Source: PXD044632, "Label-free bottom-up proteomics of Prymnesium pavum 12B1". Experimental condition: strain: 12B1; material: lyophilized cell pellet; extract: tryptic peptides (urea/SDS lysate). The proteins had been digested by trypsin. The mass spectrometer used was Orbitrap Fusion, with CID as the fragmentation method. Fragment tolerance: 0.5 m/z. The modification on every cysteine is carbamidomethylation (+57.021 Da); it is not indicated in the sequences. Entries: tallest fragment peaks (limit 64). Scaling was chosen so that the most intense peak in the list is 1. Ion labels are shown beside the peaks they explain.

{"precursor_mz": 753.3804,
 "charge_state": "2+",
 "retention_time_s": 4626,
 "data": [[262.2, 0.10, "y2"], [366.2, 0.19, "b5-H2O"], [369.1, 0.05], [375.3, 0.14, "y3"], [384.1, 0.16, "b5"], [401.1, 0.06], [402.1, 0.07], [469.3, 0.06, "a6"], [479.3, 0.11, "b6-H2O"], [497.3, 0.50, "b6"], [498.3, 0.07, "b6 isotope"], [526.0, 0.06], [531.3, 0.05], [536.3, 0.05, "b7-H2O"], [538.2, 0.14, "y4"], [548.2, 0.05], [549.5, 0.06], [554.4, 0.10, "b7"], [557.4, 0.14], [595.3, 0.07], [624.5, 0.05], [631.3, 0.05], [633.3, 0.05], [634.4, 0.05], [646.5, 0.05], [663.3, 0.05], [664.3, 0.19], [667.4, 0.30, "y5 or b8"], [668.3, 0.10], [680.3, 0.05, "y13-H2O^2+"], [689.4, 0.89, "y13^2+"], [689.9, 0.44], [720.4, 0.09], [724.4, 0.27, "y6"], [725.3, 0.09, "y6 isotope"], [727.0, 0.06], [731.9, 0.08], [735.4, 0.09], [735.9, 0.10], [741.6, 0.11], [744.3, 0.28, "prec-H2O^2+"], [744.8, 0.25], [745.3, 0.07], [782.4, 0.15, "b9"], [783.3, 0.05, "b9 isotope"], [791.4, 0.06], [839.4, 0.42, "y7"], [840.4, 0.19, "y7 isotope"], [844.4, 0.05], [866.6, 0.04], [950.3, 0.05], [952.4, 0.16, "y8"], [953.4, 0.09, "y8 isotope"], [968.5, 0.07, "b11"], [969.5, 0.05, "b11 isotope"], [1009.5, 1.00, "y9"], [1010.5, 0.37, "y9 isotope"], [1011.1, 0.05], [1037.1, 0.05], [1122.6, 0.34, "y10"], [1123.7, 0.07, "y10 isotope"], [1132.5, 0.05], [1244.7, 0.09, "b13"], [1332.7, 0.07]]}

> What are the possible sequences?
1) GAPSAIGIDGEYISR	99%

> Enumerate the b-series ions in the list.
b5, b6, b7, b9, b11 and b13.

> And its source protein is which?
DAGKc domain-containing protein (AB1Y20_006196, A0AB34J3G8), residues 419 to 433.

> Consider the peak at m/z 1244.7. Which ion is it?
Identity of m/z 1244.7: b13 - the first 13 residues (GAPSAIGIDGEYI), charge 1+.

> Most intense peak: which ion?
At m/z 1009.5: y9, corresponding to the last 9 residues (GIDGEYISR), charge 1+.